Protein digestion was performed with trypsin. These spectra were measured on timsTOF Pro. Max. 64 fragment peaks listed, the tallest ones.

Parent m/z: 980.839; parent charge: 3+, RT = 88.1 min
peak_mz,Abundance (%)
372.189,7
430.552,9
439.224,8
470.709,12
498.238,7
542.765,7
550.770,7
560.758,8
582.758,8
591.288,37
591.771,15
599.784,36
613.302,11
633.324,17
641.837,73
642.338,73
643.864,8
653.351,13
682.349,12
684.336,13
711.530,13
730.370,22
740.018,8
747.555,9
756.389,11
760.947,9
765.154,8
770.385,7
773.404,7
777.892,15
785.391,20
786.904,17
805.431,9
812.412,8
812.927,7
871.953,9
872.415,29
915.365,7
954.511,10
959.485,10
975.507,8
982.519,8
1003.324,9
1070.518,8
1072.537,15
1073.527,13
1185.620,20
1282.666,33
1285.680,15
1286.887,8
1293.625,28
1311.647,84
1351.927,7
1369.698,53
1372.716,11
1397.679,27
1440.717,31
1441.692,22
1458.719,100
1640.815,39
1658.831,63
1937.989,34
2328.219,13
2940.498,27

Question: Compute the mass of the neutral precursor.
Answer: Mass (neutral) 2939.495 Da, computed as (m/z − 1.00728) × 3.

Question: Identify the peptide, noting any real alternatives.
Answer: QLSQDKPSEANIFLSPISISTAFAM[Oxidation]TK
Probability correct: 99%

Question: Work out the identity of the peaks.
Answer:
- int. QDK, 372.189
- b(4)-H2O, 439.224
- b(9)-H2O^2, 498.238
- b(10)^2, 542.765
- b(11)^2, 599.784
- y(5), 613.302
- y(12)-NH3^2, 633.324
- y(12)^2, 641.837
- y(12)^2 M+1, 642.338
- b(6)-H2O, 682.349
- y(6), 684.336
- b(14)-NH3^2, 777.892
- y(7), 785.391
- y(8), 872.415
- y(10), 1072.537
- y(11), 1185.620
- y(12), 1282.666
- b(12)-H2O, 1293.625
- b(12), 1311.647
- y(13), 1369.698
- b(13)-H2O, 1440.717
- b(13)-NH3, 1441.692
- b(13), 1458.719
- b(15)-H2O, 1640.815
- b(15), 1658.831
- b(18)-H2O, 1937.989
- b(22), 2328.219
- p, 2940.498